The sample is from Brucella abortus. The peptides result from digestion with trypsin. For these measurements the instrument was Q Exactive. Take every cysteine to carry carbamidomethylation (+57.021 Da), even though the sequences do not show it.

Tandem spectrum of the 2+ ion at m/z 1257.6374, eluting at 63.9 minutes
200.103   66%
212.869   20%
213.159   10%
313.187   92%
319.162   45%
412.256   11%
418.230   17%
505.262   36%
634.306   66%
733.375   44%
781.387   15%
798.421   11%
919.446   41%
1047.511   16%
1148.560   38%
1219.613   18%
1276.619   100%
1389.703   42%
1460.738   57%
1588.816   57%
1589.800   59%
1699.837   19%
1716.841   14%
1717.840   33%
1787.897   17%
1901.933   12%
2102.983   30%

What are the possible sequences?
- AQLVSNNAQGAALGATQWVESVGDK - 99%

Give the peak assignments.
b2 (200.10); internal LV (213.16); b3 (313.19); y3 (319.16); b4 (412.26); y4 (418.23); y5 (505.26); y6 (634.31); y7 (733.38); b8-NH3 (781.39); y8 (919.45); y9 (1047.51); y10 (1148.56); y12 (1276.62); y13 (1389.70); y14 (1460.74); y16 (1588.82); y17-NH3 (1699.84); y17 (1716.84); y18 (1787.90); y19 (1901.93)

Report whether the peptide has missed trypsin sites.
No, none.

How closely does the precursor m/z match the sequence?
Taking 1257.6328 as the calculated m/z, the error equals +3.7 ppm.

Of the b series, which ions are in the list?
b2, b3 and b4.

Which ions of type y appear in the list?
y3, y4, y5, y6, y7, y8, y9, y10, y12, y13, y14, y16, y17, y18 and y19.